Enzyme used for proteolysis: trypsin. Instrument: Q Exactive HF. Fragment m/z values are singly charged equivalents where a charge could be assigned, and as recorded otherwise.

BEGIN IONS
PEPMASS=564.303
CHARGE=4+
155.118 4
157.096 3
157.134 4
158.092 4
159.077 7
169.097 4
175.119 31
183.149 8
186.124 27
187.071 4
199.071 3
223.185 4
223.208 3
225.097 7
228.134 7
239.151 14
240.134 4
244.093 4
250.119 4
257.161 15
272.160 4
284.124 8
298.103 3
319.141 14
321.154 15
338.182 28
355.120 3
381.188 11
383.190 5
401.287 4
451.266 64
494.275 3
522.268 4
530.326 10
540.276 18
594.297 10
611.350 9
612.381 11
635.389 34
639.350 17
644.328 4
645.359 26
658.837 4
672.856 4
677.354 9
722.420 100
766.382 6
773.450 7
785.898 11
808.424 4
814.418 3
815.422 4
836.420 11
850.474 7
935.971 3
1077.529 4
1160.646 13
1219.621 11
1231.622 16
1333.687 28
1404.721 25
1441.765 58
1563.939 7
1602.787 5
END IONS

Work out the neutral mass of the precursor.
2253.183 Da, the result of (m/z minus 1.00728) times 4.

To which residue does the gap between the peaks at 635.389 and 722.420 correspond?
The spacing comes out at 87.031. That corresponds to serine (S), residue mass 87.032.

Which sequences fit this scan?
GKAPDAVLTHQTNAQSALLYR
Confidence: 99%

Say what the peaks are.
722.42 y(6)
451.27 y(3)
635.39 y(5)
175.12 y(1)
1333.69 b(13)
338.18 y(2)
186.12 b(2)
1404.72 b(14)
540.28 b(6)
639.35 b(7)
321.15 y(2)-17
257.16 b(3)
239.15 b(3)-18
611.35 a(7)
284.12 APD internal
850.47 y(7)
159.08 SA internal
383.19 PDAV internal
1602.79 b(16)-17
272.16 SAL internal
187.07 DA internal
169.10 b(2)-17
658.84 b(13)-17^2
158.09 y(1)-17
522.27 b(6)-18
240.13 b(3)-17

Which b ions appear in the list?
b2, b3, b6, b7, b13 and b14.

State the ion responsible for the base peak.
For m/z 722.420, the assignment is y(6): the last 6 residues (SALLYR), charge 1+.

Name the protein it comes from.
MaoC-like domain-containing protein (BJF96_g7838, A0AA44WEB5), residues 175 to 195; the same sequence is also encoded elsewhere (other genes: 1).

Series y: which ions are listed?
y1, y2, y3, y5, y6 and y7.